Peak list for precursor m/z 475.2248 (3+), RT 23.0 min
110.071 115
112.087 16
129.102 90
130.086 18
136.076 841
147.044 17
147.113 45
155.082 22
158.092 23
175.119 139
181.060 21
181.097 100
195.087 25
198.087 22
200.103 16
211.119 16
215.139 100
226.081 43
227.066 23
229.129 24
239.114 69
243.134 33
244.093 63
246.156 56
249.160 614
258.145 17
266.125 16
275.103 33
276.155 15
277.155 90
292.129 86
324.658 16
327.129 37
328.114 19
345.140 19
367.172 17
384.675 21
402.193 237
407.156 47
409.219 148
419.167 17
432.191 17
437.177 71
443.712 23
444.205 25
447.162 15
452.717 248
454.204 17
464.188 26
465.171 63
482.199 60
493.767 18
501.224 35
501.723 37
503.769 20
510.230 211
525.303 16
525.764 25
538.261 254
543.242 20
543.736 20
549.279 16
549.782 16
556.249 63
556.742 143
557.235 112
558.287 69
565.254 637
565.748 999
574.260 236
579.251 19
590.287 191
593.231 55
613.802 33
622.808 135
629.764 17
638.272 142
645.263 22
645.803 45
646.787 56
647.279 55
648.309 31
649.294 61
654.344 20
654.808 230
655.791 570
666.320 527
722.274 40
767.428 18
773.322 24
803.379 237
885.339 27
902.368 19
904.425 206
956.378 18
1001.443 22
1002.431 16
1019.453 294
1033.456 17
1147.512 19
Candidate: LYQDTHQEYAR
Conf.: confident, 99%
Mods: none
Precursor error: -0.2 ppm
Bond coverage: 10 of 10
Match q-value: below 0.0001
Species: Mus musculus
Neutral mass: 1422.653 Da
Order taken from the database: none
Peak identities:
110.07	imm H
112.09	imm R-NH3
136.08	imm Y
158.09	y1-NH3
175.12	y1
211.12	TH-CO internal
229.13	y2-NH3
239.11	TH internal
244.09	QD internal
246.16	y2
249.16	a2
266.13	HQ internal
277.16	b2
292.13	YQ internal
324.66	y5-H2O++
327.13	QDT-H2O internal
345.14	QDT internal
367.17	THQ internal
402.19	y6++
407.16	YQD internal
409.22	y3
444.21	y7-NH3++
452.72	y7++
482.20	QDTH internal
501.22	y8-H2O++
501.72	y8-H2O++ M+1
510.23	y8++
538.26	y4
565.25	y9-H2O++
565.75	y9-NH3++
574.26	y9++
646.79	y10-H2O++
647.28	y10-NH3++
648.31	y5-H2O
649.29	y5-NH3
655.79	y10++
666.32	y5
803.38	y6
904.43	y7
1001.44	y8-H2O
1002.43	y8-NH3
1019.45	y8
1147.51	y9

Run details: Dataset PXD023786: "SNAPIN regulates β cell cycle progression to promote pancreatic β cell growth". Origin (species): Mus musculus. Sample details: strain: Min6; material: pancreatic beta cell line cells; treatment: anti-Flag pull-down; extract: Flag immunoprecipitation eluate. The protein sample was treated with trypsin for digestion. These are HCD spectra acquired on Orbitrap Fusion Lumos.